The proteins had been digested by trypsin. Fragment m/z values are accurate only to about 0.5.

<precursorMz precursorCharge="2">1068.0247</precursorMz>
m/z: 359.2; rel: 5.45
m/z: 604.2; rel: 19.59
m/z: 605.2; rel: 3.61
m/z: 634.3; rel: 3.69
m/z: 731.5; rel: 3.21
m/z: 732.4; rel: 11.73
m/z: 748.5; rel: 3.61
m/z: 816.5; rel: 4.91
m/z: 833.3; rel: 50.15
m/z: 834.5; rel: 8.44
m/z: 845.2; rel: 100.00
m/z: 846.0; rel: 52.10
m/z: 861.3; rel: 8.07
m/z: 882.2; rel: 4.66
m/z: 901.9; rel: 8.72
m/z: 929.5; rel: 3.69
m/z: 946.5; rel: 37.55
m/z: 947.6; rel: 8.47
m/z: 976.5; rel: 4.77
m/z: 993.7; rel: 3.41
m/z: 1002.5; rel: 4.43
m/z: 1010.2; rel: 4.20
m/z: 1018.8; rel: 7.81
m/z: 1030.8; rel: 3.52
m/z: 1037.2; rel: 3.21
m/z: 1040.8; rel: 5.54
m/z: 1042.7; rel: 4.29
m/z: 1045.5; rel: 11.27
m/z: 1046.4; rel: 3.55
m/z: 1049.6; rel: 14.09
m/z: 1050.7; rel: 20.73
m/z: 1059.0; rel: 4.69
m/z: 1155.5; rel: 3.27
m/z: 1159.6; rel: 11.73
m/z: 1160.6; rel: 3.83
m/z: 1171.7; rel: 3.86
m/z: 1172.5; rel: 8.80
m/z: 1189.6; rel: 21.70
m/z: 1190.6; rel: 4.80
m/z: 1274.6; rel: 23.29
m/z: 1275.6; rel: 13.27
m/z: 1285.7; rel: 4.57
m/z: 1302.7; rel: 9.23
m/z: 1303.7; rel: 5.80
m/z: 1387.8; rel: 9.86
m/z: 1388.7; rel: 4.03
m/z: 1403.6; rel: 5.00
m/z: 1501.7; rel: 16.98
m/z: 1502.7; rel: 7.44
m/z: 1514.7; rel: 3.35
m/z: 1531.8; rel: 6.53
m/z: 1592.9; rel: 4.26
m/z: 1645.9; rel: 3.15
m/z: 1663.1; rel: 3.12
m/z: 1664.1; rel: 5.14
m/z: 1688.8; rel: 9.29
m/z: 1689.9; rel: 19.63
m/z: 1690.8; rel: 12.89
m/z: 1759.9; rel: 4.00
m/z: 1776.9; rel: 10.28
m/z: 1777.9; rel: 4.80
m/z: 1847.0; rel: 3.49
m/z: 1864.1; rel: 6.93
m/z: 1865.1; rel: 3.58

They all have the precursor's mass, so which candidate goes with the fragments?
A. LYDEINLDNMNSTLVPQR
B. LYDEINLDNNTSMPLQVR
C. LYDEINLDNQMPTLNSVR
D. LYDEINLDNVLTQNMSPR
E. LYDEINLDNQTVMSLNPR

The answer is LYDEINLDNVLTQNMSPR, option D. The matched b and y ions number 10 for A, 10 for B, 10 for C, 22 for D and 12 for E.

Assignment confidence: high, 99%
Peak assignments:
| m/z | ion |
|---|---|
| 359.2 | y3 |
| 604.2 | y5 |
| 605.2 | y5 M+1 |
| 634.3 | b5 |
| 731.5 | b6-NH3 |
| 732.4 | y6 |
| 748.5 | b6 |
| 816.5 | y7-NH3 |
| 833.3 | y7 |
| 834.5 | y7 M+1 |
| 861.3 | b7 |
| 929.5 | y8-NH3 |
| 946.5 | y8 |
| 947.6 | y8 M+1 |
| 976.5 | b8 |
| 1002.5 | y17-H2O^2+ |
| 1045.5 | y9 |
| 1046.4 | y9 M+1 |
| 1059.0 | p-H2O^2+ |
| 1159.6 | y10 |
| 1160.6 | y10 M+1 |
| 1171.7 | b10-H2O |
| 1172.5 | b10-NH3 |
| 1189.6 | b10 |
| 1190.6 | b10 M+1 |
| 1274.6 | y11 |
| 1275.6 | y11 M+1 |
| 1285.7 | b11-NH3 |
| 1302.7 | b11 |
| 1303.7 | b11 M+1 |
| 1387.8 | y12 |
| 1388.7 | y12 M+1 |
| 1403.6 | b12 |
| 1501.7 | y13 |
| 1502.7 | y13 M+1 |
| 1514.7 | b13-NH3 |
| 1531.8 | b13 |
| 1645.9 | b14 |
| 1759.9 | b15-NH3 |
| 1776.9 | b15 |
| 1777.9 | b15 M+1 |
| 1847.0 | b16-NH3 |